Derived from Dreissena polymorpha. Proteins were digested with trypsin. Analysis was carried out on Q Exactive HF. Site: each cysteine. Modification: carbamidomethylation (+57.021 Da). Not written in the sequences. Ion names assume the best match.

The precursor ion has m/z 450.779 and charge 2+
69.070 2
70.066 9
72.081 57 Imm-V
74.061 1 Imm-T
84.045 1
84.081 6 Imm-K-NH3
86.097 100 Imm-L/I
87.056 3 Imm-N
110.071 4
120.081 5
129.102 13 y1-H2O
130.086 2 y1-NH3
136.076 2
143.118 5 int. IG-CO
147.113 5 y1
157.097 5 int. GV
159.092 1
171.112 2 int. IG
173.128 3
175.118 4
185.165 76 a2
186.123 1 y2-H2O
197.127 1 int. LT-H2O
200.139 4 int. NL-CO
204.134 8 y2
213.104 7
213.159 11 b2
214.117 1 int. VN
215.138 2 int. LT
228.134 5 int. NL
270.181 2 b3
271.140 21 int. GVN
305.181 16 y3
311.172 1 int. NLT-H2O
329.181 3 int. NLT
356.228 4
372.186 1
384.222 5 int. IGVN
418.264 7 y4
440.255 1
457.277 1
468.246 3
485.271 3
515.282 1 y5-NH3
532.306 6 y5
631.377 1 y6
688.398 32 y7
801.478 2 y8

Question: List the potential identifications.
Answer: VIGVNLTGK
Reliability: high, 99%

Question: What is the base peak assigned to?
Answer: Identity of m/z 86.097: Imm-L/I - the immonium ion of leucine or isoleucine.

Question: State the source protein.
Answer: Aconitate hydratase, mitochondrial (DPMN_035060, A0A9D4RML8), residues 256 to 264; the same sequence is also encoded elsewhere (other genes: 1).